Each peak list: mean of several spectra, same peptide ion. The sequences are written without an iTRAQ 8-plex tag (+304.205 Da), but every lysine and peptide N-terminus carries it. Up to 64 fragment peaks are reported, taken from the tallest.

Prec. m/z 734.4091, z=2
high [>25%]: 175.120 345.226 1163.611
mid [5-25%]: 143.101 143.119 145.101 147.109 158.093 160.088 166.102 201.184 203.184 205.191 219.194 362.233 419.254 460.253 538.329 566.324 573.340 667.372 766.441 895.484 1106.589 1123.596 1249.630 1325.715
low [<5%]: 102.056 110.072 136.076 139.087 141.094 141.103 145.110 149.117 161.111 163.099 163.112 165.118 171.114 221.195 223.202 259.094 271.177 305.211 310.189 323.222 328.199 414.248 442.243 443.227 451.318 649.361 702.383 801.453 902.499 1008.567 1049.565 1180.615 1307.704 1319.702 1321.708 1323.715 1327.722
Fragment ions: y(1) (175.120), y(3) (345.226), y(4) (460.253), y(5) (573.340), y(6) (702.383), y(7) (801.453), y(8) (902.499), y(9) (1049.565), y(10) (1106.589), b(1) (362.233), b(2) (419.254), b(3) (566.324), b(4) (667.372), b(5) (766.441), b(6) (895.484), b(7) (1008.567), b(8) (1123.596), b(9) (1180.615), y(1)-NH3 (158.093), y(2)-NH3 (271.177), y(3)-NH3 (328.199), y(4)-H2O (442.243), y(4)-NH3 (443.227), b(4)-H2O (649.361), a(3) (538.329), int. GI-CO (143.119), int. GI (171.114), immonium E (102.056), whole tag (305.211)
Peptide call: GGFTVELN(deam)GIR (prob. 99%)
Chemical formula: C58[13C]7H106N17[15N]O20
Monoisotopic mass: 1466.8036 Da
Share of listed intensity explained: 57%

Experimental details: Sample source (organism): Escherichia coli. Fragment ions were generated by HCD.